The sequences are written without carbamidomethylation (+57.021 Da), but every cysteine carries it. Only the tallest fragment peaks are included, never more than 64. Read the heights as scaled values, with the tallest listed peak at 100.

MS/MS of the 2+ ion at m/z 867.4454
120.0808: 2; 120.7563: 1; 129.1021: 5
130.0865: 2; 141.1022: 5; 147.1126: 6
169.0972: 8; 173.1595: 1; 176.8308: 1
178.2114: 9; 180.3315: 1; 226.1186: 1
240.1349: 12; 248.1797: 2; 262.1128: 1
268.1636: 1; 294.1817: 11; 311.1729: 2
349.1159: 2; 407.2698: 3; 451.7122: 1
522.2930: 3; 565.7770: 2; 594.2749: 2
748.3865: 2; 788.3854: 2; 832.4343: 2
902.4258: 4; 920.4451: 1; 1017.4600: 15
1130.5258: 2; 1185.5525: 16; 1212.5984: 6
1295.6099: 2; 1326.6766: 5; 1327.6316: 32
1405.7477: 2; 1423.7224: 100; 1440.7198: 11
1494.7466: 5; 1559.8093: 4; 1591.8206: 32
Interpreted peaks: y1 147.1126, y2 294.1817, y3 407.2698, y4 522.2930, y12 1326.6766, y13 1423.7224, y14 1494.7466, y15 1591.8206, b3 240.1349, b4 311.1729, b13 1212.5984, b14 1327.6316, b15 1440.7198, y1-H2O 129.1021, y1-NH3 130.0865, AP-CO internal 141.1022, AP internal 169.0972, APG internal 226.1186, imm F 120.0808
Sequence: AAPAPGAGQQLLDDLFK with a sodium ion in place of a proton (+21.982 Da); the site is not settled [strong, 90%]
Source protein: Clathrin interactor 1 (LOC113495091, A0A7E5VMT3)
Protein's organism: Trichoplusia ni
Precursor neutral mass: 1732.876 Da

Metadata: The study covers Spodoptera frugiperda and Trichoplusia ni. Experimental condition: strain: High Five; material: cells; extract: tryptic peptides, high pH reversed-phase prefractionated; method: MaxQuant Andromeda peak list, HCD FTMS. Proteins were proteolysed with trypsin. Fragments with a clear isotope pattern were recalculated as singly charged ions.